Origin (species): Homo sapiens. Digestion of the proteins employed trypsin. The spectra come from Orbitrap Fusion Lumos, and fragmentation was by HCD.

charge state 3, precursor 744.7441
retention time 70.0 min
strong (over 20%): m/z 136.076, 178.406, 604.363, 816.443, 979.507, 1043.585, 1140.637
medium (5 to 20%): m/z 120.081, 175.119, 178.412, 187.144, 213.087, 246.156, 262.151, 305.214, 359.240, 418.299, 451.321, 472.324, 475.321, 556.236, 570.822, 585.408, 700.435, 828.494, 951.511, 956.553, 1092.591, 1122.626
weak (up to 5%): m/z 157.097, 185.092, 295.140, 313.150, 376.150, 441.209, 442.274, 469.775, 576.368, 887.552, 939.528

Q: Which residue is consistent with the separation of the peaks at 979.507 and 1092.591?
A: The peaks are 113.084 apart, matching leucine or isoleucine (L/I) with residue mass 113.084.

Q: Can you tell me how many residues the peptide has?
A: Length: 17 residues.

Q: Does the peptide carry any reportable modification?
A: Yes, it carries a TMTpro tag on the N-terminus.

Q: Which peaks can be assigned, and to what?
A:
175.119	y1 +R
246.156	y2 +A
359.240	y3 +L
472.324	y4 +L
585.408	y5 +I
700.435	y6 +D
828.494	y7 +Q
956.553	y8 +Q
1043.585	y9 +S
1140.637	y10 +P
570.822	y10++
418.299	b1 +(+304.21)-L
475.321	b2 +G
604.363	b3 +E
816.443	b5 +PD
979.507	b6 +Y
1092.591	b7 +I
939.528	y8-NH3
469.775	y8-H2O++
1122.626	y10-H2O
576.368	a3
951.511	a6
157.097	int. PS-CO
185.092	int. PS
213.087	int. PD
295.140	int. PSQ-H2O
313.150	int. PSQ
376.150	int. PDY
441.209	int. PSQQ
556.236	int. PSQQD
136.076	imm Y
305.214	intact tag

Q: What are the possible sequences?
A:
1. (+304.21)-LGEPDYIPSQQDILLAR | 99%

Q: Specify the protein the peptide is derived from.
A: Guanine nucleotide-binding protein subunit alpha-13 (GNA13, Q14344), residues 184 to 200.